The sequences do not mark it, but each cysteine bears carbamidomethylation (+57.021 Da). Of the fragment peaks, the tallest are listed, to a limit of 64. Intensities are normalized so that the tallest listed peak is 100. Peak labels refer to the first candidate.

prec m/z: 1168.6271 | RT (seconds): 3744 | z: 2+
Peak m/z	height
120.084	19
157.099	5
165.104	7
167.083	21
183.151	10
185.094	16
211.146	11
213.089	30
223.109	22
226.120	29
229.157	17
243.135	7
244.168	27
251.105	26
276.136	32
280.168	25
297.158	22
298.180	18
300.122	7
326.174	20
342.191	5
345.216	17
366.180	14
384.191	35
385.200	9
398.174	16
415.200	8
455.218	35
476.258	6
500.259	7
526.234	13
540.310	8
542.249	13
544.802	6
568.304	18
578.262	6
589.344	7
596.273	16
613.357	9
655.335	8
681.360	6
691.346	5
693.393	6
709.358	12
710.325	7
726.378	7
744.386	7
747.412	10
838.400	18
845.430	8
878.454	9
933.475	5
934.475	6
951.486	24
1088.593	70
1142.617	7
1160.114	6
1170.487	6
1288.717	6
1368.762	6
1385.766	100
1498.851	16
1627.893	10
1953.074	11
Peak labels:
int SP-CO	157.099
int SP-H2O	167.083
int LP-CO	183.151
int SP	185.094
int LP	211.146
int PD	213.089
b2	226.120
int IE	243.135
y2	244.168
int LPS-H2O	280.168
b3	297.158
int LPS	298.180
int SPD	300.122
int PDI	326.174
y3	345.216
b4-H2O	366.180
b4	384.191
int PDIE	455.218
y4	476.258
int PLMSA	500.259
int PDIEL	568.304
b6-H2O	578.262
y5	589.344
b6	596.273
a7	681.360
b7-H2O	691.346
y13++	693.393
b7	709.358
y7	747.412
b8	838.400
y8	878.454
b9-H2O	933.475
b9-H2O isotope	934.475
b9	951.486
y10	1088.593
prec-NH3++	1160.114
y12	1288.717
y13	1385.766
y14	1498.851
y15	1627.893
y18	1953.074
Peptide: PQASPDIELPSLPLMSALMTPK
How sure: 99%
Not ruled out: n/a
Modifications: none | Chemical formula: C104H174N24O32S2 | Explained intensity: 73% | Backbone bonds with an ion: 15 of 21 | From protein: DNA-(apurinic or apyrimidinic site) endonuclease 2 (APEX2, Q9UBZ4) | Neutral mass: 2335.240 Da | Order not fixed by the main ion series: P1-Q2, P5-D6, S11-L12, P13-L14, S16-A17, P21-K22

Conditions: The material is from Homo sapiens. The data were collected using HCD fragmentation.